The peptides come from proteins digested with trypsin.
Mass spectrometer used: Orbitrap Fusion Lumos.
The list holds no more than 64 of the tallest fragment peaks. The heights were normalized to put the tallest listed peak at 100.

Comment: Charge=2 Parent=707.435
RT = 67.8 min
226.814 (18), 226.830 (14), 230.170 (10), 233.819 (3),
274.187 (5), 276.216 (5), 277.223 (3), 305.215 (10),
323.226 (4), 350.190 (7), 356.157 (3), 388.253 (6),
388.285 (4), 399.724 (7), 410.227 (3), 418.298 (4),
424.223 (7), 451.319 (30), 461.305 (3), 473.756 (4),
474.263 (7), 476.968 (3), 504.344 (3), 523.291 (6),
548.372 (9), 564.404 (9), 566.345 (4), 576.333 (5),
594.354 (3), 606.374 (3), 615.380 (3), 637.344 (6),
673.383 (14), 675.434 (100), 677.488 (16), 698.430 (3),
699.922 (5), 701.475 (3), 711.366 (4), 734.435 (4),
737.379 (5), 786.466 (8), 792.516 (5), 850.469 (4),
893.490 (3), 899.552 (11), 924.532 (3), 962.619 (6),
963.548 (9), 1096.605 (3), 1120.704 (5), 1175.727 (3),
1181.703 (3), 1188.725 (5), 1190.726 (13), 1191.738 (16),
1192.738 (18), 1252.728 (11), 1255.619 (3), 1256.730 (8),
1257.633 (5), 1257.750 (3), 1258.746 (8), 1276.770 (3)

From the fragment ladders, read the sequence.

Precursor m/z = 707.435, charge = 2+, neutral mass = 1412.855 Da.

y series read C-terminus first; origin at water plus a proton (19.018):
y1 451.319: +432.301 = K(+304.21)
y2 564.404: +113.085 = L/I
y3 677.488: +113.084 = L/I
y4 792.516: +115.028 = D
y6 962.619: +170.103 = maybe A + V, or G + L/I; order not shown
MH+ exceeds the last y ion by 451.24, corresponding to M(+15.99) with the terminal +304.21

b series, reading in from the N-terminus, initial value a proton (1.007):
b? 737.379: +736.372 = a gap, left open
b? 850.469: +113.090 = L/I
b? 963.548: +113.079 = L/I
From the end of the b ladder to the whole peptide (MH+, less water): 432.30 = K(+304.21)

Reading, N- to C-terminus: (tmtpro)-M(ox)(170.103 Da)DLLK(tmtpro) (unresolved stretches are given as masses). L is written for L/I.

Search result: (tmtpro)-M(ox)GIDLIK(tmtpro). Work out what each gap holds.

GI accounts for the 170.103 gap (calc. 170.106).
Peptide mass: 1412.856 Da (calculated).

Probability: 0.98
Peak identities:
m/z 451.319: y1
m/z 564.404: y2
m/z 677.488: y3
m/z 792.516: y4
m/z 962.619: y6
m/z 737.379: b4
m/z 850.469: b5
m/z 963.548: b6
m/z 673.383: b4-CH4SO
m/z 786.466: b5-CH4SO
m/z 899.552: b6-CH4SO
m/z 594.354: a3
m/z 675.434: p-CH4SO++
m/z 698.430: p-H2O++
m/z 305.215: whole tag